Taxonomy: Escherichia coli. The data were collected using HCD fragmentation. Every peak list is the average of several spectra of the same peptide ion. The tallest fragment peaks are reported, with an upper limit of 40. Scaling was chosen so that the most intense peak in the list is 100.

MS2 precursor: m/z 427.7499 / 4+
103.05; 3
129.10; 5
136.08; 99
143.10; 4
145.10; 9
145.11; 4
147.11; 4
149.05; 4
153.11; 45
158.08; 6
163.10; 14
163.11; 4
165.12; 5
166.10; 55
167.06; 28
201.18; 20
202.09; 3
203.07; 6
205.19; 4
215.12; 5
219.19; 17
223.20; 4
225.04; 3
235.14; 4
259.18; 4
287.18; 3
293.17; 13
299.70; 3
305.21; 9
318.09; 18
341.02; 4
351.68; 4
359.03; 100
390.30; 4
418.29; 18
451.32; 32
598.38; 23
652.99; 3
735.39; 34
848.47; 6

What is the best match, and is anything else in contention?
(itraq8)-ISDDLYVFK(itraq8) (prob. 99%)

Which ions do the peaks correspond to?
- y1, 451.32
- y2, 598.38
- y2(2+), 299.70
- b1, 418.29
- b4, 735.39
- b5, 848.47
- a1, 390.30
- internal-SDD, 318.09
- immonium Y, 136.08
- cleaved tag, 305.21

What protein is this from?
Protein YgiW (ygiW, P0ADU5), residues 71 to 79.

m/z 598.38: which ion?
The peak at m/z 598.38 is y2: the last 2 residues (FK), charge 1+.

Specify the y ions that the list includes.
y1 and y2.